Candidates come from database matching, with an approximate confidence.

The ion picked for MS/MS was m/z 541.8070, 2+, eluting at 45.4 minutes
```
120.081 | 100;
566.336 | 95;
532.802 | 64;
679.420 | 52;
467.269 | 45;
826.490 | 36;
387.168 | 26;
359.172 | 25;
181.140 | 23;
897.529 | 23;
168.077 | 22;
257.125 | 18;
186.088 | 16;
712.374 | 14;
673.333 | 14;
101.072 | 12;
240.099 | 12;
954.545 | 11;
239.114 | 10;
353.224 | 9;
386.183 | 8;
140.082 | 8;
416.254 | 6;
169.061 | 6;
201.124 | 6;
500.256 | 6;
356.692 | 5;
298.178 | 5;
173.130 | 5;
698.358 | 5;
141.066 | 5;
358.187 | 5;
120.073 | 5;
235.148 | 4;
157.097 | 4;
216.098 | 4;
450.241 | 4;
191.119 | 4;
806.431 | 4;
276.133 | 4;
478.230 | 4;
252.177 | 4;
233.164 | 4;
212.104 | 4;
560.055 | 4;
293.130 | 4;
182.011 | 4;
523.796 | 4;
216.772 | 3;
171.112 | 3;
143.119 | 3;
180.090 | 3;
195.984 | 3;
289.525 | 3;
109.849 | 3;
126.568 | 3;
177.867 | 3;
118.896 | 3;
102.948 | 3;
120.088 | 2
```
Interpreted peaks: 181.14 is y(1) | 252.18 is y(2) | 353.22 is y(3) | 467.27 is y(4) | 566.34 is y(5) | 679.42 is y(6) | 826.49 is y(7) | 897.53 is y(8) | 954.55 is y(9) | 186.09 is b(2) | 257.13 is b(3) | 235.15 is y(2)-NH3 | 450.24 is y(4)-NH3 | 168.08 is b(2)-H2O | 169.06 is b(2)-NH3 | 239.11 is b(3)-H2O | 240.10 is b(3)-NH3 | 386.18 is b(4)-H2O | 387.17 is b(4)-NH3 | 500.26 is b(5)-NH3 | 712.37 is b(7)-H2O | 101.07 is a(1) | 532.80 is prec-H2O 2+ | 216.10 is int(NT) | 276.13 is int(GAF) | 120.08 is immonium F
Sequence: QGAFLVNTAR[Label:13C(6)]
Estimated probability: 99%
Could also be: none in contention
PTMs: a heavy SILAC label on R10; Calculated mass: 1081.5976 Da; Share of listed intensity explained: 79%; Backbone bonds with an ion: 9 of 9

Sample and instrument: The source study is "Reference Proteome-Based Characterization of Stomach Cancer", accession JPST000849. The sample was obtained from Homo sapiens. For digestion, trypsin was used. Fragmentation by HCD; spectra measured on Q Exactive.